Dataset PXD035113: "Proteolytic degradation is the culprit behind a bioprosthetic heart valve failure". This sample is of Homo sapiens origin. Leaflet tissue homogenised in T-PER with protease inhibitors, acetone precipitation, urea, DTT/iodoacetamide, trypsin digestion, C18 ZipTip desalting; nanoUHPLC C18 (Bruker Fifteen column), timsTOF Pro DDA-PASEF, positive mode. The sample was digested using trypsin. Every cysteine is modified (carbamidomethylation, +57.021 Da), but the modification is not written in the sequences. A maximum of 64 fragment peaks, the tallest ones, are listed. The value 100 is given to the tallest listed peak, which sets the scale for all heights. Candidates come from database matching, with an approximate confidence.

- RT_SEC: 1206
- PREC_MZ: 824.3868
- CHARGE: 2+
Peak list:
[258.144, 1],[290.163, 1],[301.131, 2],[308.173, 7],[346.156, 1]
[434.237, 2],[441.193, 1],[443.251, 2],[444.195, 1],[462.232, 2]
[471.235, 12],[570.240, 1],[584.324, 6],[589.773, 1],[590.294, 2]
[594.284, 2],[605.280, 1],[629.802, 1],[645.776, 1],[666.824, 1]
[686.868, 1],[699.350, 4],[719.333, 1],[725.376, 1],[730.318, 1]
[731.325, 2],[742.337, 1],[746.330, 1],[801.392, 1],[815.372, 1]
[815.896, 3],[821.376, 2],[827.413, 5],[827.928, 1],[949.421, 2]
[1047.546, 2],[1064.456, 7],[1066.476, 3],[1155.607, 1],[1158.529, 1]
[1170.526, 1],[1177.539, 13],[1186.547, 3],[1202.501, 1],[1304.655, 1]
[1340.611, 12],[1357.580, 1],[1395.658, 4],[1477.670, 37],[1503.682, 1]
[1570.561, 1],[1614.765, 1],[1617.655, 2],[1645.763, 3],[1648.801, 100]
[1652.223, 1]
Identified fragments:
462.23  y3 +WEK
590.29  y4 +Q
719.33  y5 +E
949.42  y7 +ET
1064.46  y8 +D
1177.54  y9 +L
1340.61  y10 +Y
1477.67  y11 +H
308.17  b3 +AVH
471.24  b4 +Y
584.32  b5 +L
699.35  b6 +D
1186.55  b10
258.14  y2-H2O
730.32  y11-H2O 2+
290.16  b3-H2O
742.34  b12-H2O 2+
815.37  precursor-H2O 2+
301.13  internal HY
Call: AVHYLDETEQWEK
Estimated probability: 0.99
Chemical formula: C74H106N18O25 | Mass error: +0.8 ppm | Intensity explained: 42% | Bond coverage: 8 of 12 | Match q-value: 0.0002 | From protein: Complement C3 (C3, P01024) | Protein positions: 1024-1036 | Taxon: Homo sapiens | Termini: one end was not made by the enzyme | Order taken from the database: A1-V2, E7-T8, W11-K13